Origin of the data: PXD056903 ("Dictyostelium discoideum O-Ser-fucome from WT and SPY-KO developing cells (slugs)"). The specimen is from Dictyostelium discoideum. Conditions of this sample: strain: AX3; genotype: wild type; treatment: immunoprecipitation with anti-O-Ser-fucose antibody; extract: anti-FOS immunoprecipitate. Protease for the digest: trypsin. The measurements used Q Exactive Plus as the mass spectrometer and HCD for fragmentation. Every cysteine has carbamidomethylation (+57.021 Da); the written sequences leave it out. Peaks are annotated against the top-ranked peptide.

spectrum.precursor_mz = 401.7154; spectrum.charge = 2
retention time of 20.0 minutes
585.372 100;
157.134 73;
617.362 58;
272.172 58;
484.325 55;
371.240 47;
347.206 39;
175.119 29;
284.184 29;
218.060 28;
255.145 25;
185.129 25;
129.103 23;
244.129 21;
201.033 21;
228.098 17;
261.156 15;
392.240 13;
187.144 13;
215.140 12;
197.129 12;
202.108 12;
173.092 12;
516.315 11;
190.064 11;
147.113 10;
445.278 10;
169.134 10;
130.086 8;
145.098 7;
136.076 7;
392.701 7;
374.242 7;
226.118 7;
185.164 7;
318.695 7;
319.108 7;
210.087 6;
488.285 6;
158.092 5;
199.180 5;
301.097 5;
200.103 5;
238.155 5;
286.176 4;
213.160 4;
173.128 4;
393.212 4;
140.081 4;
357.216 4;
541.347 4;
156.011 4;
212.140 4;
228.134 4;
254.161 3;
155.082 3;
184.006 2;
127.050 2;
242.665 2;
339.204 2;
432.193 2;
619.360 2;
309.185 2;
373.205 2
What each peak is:
ion	m/z
y1 +R	175.119
y2 +P	272.172
y3 +V	371.240
y4 +L	484.325
y4(2+)	242.665
y5 +T	585.372
y6(2+) +C	373.205
b2 +GC	218.060
b3 +T	319.108
b4 +L	432.193
y1-NH3	158.092
y2-H2O	254.161
y2-NH3	255.145
y5-H2O(2+)	284.184
b3-H2O	301.097
a2	190.064
int VP-CO	169.134
int LV-CO	185.164
int TL-CO	187.144
int VP	197.129
int LV	213.160
int TL	215.140
Peptide call: GCTLVPR
Reliability: 99%
Modifications: only the fixed ones | Theoretical neutral mass: 801.4167 Da | Matched intensity: 49% | Backbone bonds with an ion: 6 of 6 | From protein: Protein psiI (psiI, Q54I92) | Residues: 583-589 | Observed mass: 801.416 Da | Residues the ladder does not order: none